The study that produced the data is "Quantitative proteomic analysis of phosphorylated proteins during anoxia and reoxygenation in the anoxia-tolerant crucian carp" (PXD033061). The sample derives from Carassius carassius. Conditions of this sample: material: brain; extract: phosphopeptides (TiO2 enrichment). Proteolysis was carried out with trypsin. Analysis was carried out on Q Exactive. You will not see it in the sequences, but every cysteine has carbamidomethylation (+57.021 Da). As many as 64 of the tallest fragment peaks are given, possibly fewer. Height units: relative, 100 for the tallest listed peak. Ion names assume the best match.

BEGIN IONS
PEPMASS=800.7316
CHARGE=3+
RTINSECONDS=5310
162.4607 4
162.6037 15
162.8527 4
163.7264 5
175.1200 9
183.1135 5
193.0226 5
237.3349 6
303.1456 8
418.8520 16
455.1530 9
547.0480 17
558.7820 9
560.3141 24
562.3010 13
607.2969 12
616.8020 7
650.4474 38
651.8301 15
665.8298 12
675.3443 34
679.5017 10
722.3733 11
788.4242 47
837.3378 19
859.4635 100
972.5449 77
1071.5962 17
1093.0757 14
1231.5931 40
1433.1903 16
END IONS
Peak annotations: y1 = 175.1200; y5 = 560.3141; y6 = 675.3443; y7 = 788.4242; y8 = 859.4635; y9 = 972.5449; y10 = 1071.5962; b4 = 562.3010; b2-NH3 = 303.1456; b9-H3PO4^2+ = 558.7820; b10-H3PO4 = 1231.5931; b11-H3PO4^2+ = 665.8298; b12-H3PO4^2+ = 722.3733
Peptide: YRLEKEES[Phospho]VDVLAIDNTAVR 90%
Mods: phosphorylation on S8; Formula: C100H167N28O38P; Matched intensity: 65%; Bonds covered: 8 of 19; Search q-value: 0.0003; Protein: Methylmalonyl-CoA mutase, mitochondrial (LOC113120482, A0A6P6RKZ7)